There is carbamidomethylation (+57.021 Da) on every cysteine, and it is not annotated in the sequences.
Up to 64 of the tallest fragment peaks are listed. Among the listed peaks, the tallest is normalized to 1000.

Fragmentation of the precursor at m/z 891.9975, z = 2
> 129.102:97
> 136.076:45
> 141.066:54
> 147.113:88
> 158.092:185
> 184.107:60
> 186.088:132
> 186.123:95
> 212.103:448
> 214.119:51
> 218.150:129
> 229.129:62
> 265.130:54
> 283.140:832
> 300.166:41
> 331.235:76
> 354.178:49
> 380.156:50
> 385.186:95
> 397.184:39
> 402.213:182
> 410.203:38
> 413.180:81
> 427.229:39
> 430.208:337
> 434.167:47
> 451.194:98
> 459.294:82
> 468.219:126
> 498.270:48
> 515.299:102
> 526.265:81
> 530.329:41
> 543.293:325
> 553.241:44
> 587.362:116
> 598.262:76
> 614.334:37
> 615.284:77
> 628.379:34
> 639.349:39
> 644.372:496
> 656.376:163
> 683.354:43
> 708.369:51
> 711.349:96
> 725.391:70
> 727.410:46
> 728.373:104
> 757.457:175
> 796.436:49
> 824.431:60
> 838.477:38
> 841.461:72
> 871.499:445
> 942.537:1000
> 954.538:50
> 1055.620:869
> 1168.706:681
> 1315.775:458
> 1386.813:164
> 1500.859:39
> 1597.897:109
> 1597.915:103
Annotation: 147.113: y1, 218.150: y2, 331.235: y3, 459.294: y4, 530.329: y5, 644.372: y7, 757.457: y8, 871.499: y9, 942.537: y10, 1055.620: y11, 1168.706: y12, 1315.775: y13, 1386.813: y14, 1500.859: y15, 1597.915: y16, 186.088: b2, 283.140: b3, 397.184: b4, 468.219: b5, 615.284: b6, 728.373: b7, 841.461: b8, 129.102: y1-H2O, 265.130: b3-H2O, 380.156: b4-NH3, 451.194: b5-NH3, 598.262: b6-NH3, 711.349: b7-NH3, 824.431: b8-NH3, 158.092: a2, 184.107: PN-CO internal, 212.103: PN internal, 354.178: APNA internal, 430.208: PNAF internal, 543.293: PNAFL internal, 656.376: PNAFLI internal
Candidate peptides: {"NAPNAFLIANIGGAQLAK": "99%"}
Mods: none | Formula: C80H131N23O23 | Monoisotopic mass: 1781.9788 Da | Neutral mass: 1781.980 Da | Residues the ladder does not order: N1-A2

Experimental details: The sample originates from Nitrososphaera viennensis EN76. Recorded for this sample: strain: EN76; material: cells; treatment: copper limitation (TETA chelator); time: 13 days; extract: TRIzol protein extract. Proteins were proteolysed with trypsin. Source instrument: Q Exactive Plus. The software merged each recognised isotope cluster into one peak at charge 1.